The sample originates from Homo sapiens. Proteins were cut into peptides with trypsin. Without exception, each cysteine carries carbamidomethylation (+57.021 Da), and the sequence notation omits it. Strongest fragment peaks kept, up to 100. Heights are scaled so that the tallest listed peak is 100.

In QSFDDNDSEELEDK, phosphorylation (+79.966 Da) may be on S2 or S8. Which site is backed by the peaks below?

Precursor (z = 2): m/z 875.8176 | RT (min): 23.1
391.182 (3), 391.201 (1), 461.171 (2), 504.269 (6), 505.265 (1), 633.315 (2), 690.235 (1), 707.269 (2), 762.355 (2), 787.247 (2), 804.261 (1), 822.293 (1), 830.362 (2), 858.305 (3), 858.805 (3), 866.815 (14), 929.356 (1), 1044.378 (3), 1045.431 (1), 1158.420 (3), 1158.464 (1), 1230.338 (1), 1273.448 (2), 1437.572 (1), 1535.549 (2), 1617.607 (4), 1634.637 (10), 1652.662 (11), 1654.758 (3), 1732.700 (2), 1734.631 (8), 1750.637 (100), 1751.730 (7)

The location is S8: QSFDDNDS(+79.97)EELEDK. There is a fit between y8 at 1044.378, y9 at 1158.420 and y12 at 1535.549 and S8, and none between y8 at 1044.378, y9 at 1158.420 and y12 at 1535.549 and S2.

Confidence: 99%
Assigned peaks: 391.182 [y3], 461.171 [b4-NH3], 504.269 [y4], 633.315 [y5], 690.235 [b6-NH3], 707.269 [b6], 762.355 [y6], 822.293 [b7], 866.815 [precursor-H2O 2+], 929.356 [y7], 1044.378 [y8], 1158.420 [y9], 1230.338 [b10-NH3], 1273.448 [y10], 1437.572 [y12-H3PO4], 1535.549 [y12], 1750.637 [precursor]